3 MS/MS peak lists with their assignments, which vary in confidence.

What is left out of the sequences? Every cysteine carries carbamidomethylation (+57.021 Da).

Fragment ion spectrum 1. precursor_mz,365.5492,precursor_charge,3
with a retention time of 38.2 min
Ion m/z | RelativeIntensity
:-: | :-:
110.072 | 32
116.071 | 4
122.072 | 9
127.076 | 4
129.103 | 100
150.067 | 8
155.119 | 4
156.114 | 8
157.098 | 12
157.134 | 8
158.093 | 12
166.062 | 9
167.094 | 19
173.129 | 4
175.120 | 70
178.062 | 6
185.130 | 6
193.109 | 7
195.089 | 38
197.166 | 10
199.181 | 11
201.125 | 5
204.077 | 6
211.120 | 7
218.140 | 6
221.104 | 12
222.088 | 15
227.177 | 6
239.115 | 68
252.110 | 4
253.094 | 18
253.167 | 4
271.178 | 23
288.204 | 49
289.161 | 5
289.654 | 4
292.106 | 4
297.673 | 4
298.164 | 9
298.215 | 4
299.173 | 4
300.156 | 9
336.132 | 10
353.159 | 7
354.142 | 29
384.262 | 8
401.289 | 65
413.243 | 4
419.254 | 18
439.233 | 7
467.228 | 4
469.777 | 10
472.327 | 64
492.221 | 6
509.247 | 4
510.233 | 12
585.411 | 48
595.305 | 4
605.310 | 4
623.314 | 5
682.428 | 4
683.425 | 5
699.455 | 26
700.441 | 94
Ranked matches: {"GVTHN[Deamidated]IALLR": "secure, 99%"}
Modifications: deamidation on N5; Formula: C48H83N15O14; Precursor error: +1.3 ppm; Measured neutral mass: 1093.626 Da
Ions assigned: 129.103 = a2, 700.441 = y6, 175.120 = y1, 239.115 = internal TH, 401.289 = y3, 472.327 = y4, 288.204 = y2, 585.411 = y5, 110.072 = H immonium, 354.142 = internal THN[Deamidated], 271.178 = y2-NH3, 253.094 = internal HN[Deamidated], 419.254 = y7(2+), 510.233 = b5, 221.104 = internal TH-H2O, 158.093 = y1-NH3, 157.098 = b2, 199.181 = internal LL-CO, 336.132 = internal THN[Deamidated]-H2O, 469.777 = y8(2+), 300.156 = internal N[Deamidated]IA, 384.262 = y3-NH3, 157.134 = internal IA-CO, 211.120 = internal TH-CO, 185.130 = internal IA, 227.177 = internal LL, 492.221 = b5-H2O, 201.125 = internal VT, 623.314 = b6, 413.243 = internal N[Deamidated]IAL, 298.215 = internal IAL, 173.129 = internal VT-CO, 605.310 = b6-H2O, 467.228 = internal THN[Deamidated]I

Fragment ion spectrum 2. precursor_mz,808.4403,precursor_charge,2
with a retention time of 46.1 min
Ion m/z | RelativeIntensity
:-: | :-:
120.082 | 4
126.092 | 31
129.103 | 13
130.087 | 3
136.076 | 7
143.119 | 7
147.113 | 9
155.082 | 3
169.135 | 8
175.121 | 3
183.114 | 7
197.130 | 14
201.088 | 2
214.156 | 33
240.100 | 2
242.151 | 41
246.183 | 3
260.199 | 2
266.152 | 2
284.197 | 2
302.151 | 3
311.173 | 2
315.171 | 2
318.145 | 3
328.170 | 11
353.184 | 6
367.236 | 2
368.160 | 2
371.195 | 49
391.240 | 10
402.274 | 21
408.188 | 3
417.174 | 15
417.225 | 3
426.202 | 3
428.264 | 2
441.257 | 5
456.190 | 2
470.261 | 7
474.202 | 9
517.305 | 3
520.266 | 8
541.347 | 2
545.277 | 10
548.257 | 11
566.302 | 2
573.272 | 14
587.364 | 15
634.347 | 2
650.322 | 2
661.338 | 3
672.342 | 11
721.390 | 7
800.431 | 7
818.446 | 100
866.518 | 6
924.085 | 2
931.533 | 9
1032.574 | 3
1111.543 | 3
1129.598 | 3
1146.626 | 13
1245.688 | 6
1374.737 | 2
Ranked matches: {"K[Acetyl]AEVNTIPGFDGVVK": "favoured, 65%", "[Acetyl]-KAEVNTIPGFDGVVK": "outside chance, 30%"}
Positional isomers that this scan does not fully resolve.
Measured neutral mass: 1614.866 Da
Ions assigned, taking the likeliest candidate: 818.446 = y8, 371.195 = b3, 242.151 = b2, 214.156 = a2, 126.092 = K(ac)-NH3 immonium, 402.274 = y4, 573.272 = internal PGFDGV, 129.103 = y1-H2O, 1146.626 = y11, 474.202 = internal PGFDG, 931.533 = y9, 147.113 = y1, 143.119 = a1, 800.431 = y8-H2O, 470.261 = b4, 721.390 = y7, 1245.688 = y12, 353.184 = b3-H2O, 120.082 = F immonium, 246.183 = y2, 517.305 = y5, 1032.574 = y10, 302.151 = internal PGF, 130.087 = y1-NH3, 155.082 = internal PG, 1129.598 = y11-NH3, 1374.737 = y13, 201.088 = internal AE, 566.302 = b5-H2O

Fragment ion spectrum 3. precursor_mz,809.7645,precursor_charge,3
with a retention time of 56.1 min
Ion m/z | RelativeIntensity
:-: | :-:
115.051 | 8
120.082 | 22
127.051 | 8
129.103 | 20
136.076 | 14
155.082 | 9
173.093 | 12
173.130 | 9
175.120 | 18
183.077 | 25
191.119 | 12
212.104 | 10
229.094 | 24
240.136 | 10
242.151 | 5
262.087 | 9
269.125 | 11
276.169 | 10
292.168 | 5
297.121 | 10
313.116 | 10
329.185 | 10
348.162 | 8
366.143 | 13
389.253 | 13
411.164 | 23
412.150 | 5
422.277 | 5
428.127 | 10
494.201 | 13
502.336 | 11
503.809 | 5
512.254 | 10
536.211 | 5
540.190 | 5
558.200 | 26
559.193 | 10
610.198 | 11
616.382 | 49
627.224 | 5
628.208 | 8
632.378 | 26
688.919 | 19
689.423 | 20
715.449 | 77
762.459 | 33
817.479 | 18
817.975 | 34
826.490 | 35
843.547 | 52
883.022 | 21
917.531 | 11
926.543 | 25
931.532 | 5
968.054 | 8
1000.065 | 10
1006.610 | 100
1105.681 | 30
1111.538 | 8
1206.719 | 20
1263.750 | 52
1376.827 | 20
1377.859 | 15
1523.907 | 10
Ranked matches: {"EAGGNM[Oxidation]SIQFLGTVYKVNILTR": "secure, 99%"}
Modifications: oxidation on M6; Formula: C107H175N29O33S; Precursor error: +3.7 ppm; Measured neutral mass: 2426.272 Da
Ions assigned: 1006.610 = y8, 715.449 = y6, 843.547 = y7, 1263.750 = y11, 616.382 = y5, 826.490 = y14(2+), 817.975 = y14-NH3(2+), 762.459 = y13(2+), 1105.681 = y9, 632.378 = y11(2+), 558.200 = b6-H2O, 183.077 = b2-H2O, 926.543 = y16(2+), 229.094 = internal GGN, 411.164 = b5-H2O, 120.082 = F immonium, 883.022 = y15(2+), 1376.827 = y12, 1206.719 = y10, 689.423 = y12(2+) M+1, 688.919 = y12(2+), 817.479 = y14-H2O(2+), 175.120 = y1, 136.076 = Y immonium, 389.253 = y3, 173.093 = a2, 917.531 = y16-H2O(2+), 502.336 = y4, 1523.907 = y13, 1000.065 = y17(2+), 297.121 = b4-H2O, 329.185 = internal SIQ, 559.193 = b6-NH3, 276.169 = y2, 262.087 = internal NM[Oxidation], 115.051 = internal GG, 348.162 = internal M[Oxidation]SI, 292.168 = internal YK, 412.150 = b5-NH3, 422.277 = y7(2+), 242.151 = internal IQ, 503.809 = y8(2+)

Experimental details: The sample was taken from Homo sapiens. The protease here was trypsin. Fragmentation method: HCD.